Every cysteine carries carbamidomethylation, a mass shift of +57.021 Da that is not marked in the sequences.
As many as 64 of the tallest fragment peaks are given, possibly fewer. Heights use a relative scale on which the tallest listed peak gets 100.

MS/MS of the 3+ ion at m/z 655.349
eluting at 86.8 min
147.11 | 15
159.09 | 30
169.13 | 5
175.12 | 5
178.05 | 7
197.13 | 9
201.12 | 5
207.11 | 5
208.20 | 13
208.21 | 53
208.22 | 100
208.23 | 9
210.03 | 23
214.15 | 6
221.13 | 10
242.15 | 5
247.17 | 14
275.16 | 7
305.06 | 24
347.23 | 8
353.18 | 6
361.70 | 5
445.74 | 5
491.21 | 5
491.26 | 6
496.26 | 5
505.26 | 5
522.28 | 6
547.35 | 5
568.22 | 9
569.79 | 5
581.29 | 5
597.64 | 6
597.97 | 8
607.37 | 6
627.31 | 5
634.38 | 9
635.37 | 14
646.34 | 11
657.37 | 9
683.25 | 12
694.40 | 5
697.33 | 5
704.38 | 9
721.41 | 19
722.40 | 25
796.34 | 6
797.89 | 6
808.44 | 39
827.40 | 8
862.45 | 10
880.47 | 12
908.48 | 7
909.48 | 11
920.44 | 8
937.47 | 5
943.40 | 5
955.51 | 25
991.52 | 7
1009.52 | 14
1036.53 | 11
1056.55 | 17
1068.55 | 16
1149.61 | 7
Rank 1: RPPGNISWTFSSSSLSLK (prob. 99%)
Modifications: none
Elemental formula: C88H138N24O27
Backbone bonds with an ion: 11 of 17
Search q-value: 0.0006
Precursor neutral mass: 1963.025 Da
Stretches of unproven order: R1-N5, S14-L15, S16-L17
Fragment ions: [(147.11, "y1"), (159.09, "W immonium"), (347.23, "y3"), (361.70, "b7++"), (445.74, "b8-H2O++"), (496.26, "b9-H2O++"), (505.26, "b9++"), (522.28, "b5"), (547.35, "y5"), (569.79, "b10-H2O++"), (607.37, "a6"), (634.38, "y6"), (635.37, "b6"), (694.40, "a7"), (704.38, "b7-H2O"), (721.41, "y7"), (722.40, "b7"), (808.44, "y8"), (908.48, "b8"), (955.51, "y9"), (991.52, "b9-H2O"), (1009.52, "b9"), (1056.55, "y10")]

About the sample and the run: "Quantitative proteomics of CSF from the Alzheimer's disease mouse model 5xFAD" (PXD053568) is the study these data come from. Derived from Mus musculus. Sample details: material: cerebrospinal fluid. Digestion of the proteins employed trypsin. Instrument used: Q Exactive HF. Fragmentation used: HCD.